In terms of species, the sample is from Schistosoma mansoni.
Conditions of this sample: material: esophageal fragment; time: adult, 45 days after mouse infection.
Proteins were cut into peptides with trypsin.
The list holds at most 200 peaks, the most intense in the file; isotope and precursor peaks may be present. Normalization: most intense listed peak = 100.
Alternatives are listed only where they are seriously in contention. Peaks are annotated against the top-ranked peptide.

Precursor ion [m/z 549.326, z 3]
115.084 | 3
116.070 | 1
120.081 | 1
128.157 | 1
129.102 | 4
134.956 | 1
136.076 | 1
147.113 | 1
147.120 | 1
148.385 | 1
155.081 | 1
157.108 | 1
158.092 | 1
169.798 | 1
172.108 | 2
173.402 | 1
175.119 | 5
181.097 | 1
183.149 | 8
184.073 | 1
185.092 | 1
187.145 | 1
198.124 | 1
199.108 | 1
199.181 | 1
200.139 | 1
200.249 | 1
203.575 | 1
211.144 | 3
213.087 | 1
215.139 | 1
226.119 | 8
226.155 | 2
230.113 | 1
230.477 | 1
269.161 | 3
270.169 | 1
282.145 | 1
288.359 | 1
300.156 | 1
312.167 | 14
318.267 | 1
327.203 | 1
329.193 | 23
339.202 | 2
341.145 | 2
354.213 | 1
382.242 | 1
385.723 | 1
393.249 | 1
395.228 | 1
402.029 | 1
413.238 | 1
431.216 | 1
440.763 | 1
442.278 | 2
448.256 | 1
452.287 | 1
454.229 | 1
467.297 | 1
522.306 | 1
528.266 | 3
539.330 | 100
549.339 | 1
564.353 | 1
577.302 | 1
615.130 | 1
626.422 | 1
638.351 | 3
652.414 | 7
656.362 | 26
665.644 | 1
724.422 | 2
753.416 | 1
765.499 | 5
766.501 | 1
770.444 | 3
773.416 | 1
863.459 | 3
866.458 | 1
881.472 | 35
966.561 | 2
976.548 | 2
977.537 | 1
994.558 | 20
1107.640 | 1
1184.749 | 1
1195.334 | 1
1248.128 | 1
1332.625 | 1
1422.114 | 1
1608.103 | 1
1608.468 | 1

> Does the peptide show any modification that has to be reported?
None to report.

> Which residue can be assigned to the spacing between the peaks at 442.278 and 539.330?
The match is proline (P): gap 97.052, residue mass 97.053.

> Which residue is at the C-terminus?
Arginine (R).

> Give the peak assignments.
175.119	y1 +R
329.193	y3 +PG
442.278	y4 +I
539.330	y5 +P
270.169	y5(2+)
652.414	y6 +I
765.499	y7 +L
226.155	b2 +KP
327.203	b3 +T
656.362	b6 +TID
753.416	b7 +P
881.472	b8 +Q
994.558	b9 +L
1107.640	b10 +I
157.108	y1-H2O
158.092	y1-NH3
312.167	y3-NH3
522.306	y5-NH3
638.351	b6-H2O
863.459	b8-H2O
976.548	b9-H2O
977.537	b9-NH3
966.561	a9
155.081	int PG
181.097	int PT-H2O
183.149	int IP-CO
185.092	int DP-CO
187.145	int TI-CO
198.124	int PQ-CO
199.108	int PT
211.144	int IP
213.087	int DP
215.139	int TI
226.119	int PQ
282.145	int PTT-H2O
300.156	int PTT
339.202	int PQL
341.145	int DPQ
413.238	int PTTI
431.216	int TTID
452.287	int PQLI
454.229	int IDPQ
528.266	int PTTID
549.339	int PQLIP
766.501	y7 isotope

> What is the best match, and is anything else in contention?
KPTTIDPQLIPIPGR (confident, 99%)